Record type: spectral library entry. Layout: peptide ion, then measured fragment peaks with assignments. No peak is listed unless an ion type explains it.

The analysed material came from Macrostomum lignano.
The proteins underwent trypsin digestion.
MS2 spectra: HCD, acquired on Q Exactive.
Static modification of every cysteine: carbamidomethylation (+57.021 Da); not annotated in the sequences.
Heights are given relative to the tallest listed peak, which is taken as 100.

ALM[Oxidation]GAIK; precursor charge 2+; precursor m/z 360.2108
104.0534 | 11 [immonium M]
129.1024 | 72 [y1-H2O]
130.0865 | 32 [y1-NH3]
147.1129 | 51 [y1]
157.1336 | 100 [a2]
185.1286 | 22 [b2]
260.1970 | 17 [y2]
276.1014 | 29 [internal-M[Oxidation]GA]
388.2556 | 25 [y4]
389.1856 | 16 [b4]
471.2933 | 43 [y5-CH4SO]
535.2914 | 40 [y5]
584.3768 | 8 [y6-CH4SO]
Match confidence: 0.99

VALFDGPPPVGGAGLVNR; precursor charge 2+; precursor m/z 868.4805
120.0812 | 100 [immonium F]
127.0868 | 28 [internal-GP-CO]
143.1182 | 57 [a2]
155.0820 | 27 [internal-GP]
169.1338 | 29 [internal-PV-CO]
171.1131 | 98 [b2]
175.1194 | 55 [y1]
195.1129 | 12 [internal-PP]
197.1280 | 12 [internal-PV]
233.1646 | 29 [internal-LF-CO]
242.1494 | 15 [internal-AGL]
261.1595 | 15 [internal-LF]
284.1970 | 70 [b3]
289.1616 | 20 [y2]
320.1227 | 15 [internal-FDG]
341.2188 | 11 [internal-AGLV]
376.1859 | 19 [internal-LFD]
388.2288 | 18 [y3]
470.2708 | 21 [y10++]
518.7979 | 86 [y11++]
558.3351 | 20 [y5]
567.3248 | 80 [y12++]
686.3928 | 25 [y7]
743.4193 | 47 [y8]
939.5419 | 69 [y10]
1036.5885 | 91 [y11]
1133.6454 | 59 [y12]
1190.6602 | 59 [y13]
1305.6874 | 16 [y14]
Match confidence: 0.99

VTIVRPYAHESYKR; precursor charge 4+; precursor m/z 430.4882
102.0553 | 4 [immonium E]
110.0718 | 100 [immonium H]
112.0872 | 4 [immonium R-NH3]
136.0756 | 8 [immonium Y]
158.0921 | 4 [y1-NH3]
173.1289 | 20 [a2]
175.1193 | 37 [y1]
183.1131 | 9 [b2-H2O]
201.1232 | 7 [b2]
410.2097 | 10 [y6++]
466.2765 | 5 [y3]
469.2476 | 6 [y11+++]
470.3079 | 4 [internal-TIVR]
506.9436 | 14 [y12+++]
540.6270 | 14 [y13+++]
553.3106 | 25 [y4]
575.7842 | 6 [y9++]
682.3524 | 22 [y5]
703.3710 | 18 [y11++]
Match confidence: 0.99